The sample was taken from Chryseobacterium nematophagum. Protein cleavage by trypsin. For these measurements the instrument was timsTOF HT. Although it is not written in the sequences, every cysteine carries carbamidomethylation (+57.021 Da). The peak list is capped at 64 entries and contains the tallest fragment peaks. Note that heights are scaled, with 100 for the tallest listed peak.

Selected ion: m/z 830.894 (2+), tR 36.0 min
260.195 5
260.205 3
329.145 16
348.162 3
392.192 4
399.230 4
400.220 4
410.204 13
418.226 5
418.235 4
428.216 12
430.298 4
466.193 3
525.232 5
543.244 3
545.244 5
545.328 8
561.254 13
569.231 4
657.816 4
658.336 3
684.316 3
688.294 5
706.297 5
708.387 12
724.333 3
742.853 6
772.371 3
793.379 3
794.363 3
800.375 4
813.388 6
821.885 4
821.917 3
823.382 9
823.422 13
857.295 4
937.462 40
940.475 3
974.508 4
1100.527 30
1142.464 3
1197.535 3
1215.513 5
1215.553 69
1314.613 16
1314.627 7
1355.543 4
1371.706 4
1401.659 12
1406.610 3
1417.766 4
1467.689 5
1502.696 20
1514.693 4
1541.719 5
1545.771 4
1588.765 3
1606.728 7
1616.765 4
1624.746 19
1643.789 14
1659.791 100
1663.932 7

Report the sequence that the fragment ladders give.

The precursor ion at m/z 830.894 carries charge 2+, so its neutral mass is 1659.773 Da.

Stepping through the y ions from the C-terminus, beginning from water plus a proton (19.018):
y2 260.195: +241.177 = tentatively K + L/I, order unknown
y4 430.298: +170.103 = tentatively A + V, or G + L/I, order unknown
y5 545.328: +115.030 = perhaps D
y6 708.387: +163.059 = Y
y7 823.422: +115.035 = D
y8 937.462: +114.040 = N
y9 1100.527: +163.065 = Y
y10 1215.553: +115.026 = D
y11 1314.627: +99.074 = V
y12 1401.659: +87.032 = S
y13 1502.696: +101.037 = T
Step from the final y ion to the whole peptide (MH+): 158.08 = tentatively A + S, or G + T, order unknown

So far the sequence reads [158.08 Da]TSVDYNDY[115.030 Da][170.103 Da][241.177 Da], with masses in place of the unread parts.

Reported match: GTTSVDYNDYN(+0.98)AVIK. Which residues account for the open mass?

158.08: GT, 158.069 by calculation
115.030: N(+0.98), 115.027 by calculation
170.103: AV, 170.106 by calculation
241.177: IK, 241.179 by calculation
Total: 1659.763 Da calculated, 1659.773 Da from the precursor.

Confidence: almost certain
Fragment assignments:
mz,ion
260.195,y2
329.145,b4-H2O
428.216,b5-H2O
430.298,y4
543.244,b6-H2O
545.328,y5
561.254,b6
657.816,y11++
706.297,b7-H2O
708.387,y6
742.853,y13-H2O++
793.379,y14-H2O++
821.885,precursor-H2O++
823.422,y7
937.462,y8
1100.527,y9
1197.535,y10-H2O
1215.553,y10
1314.627,y11
1401.659,y12
1502.696,y13
1514.693,b14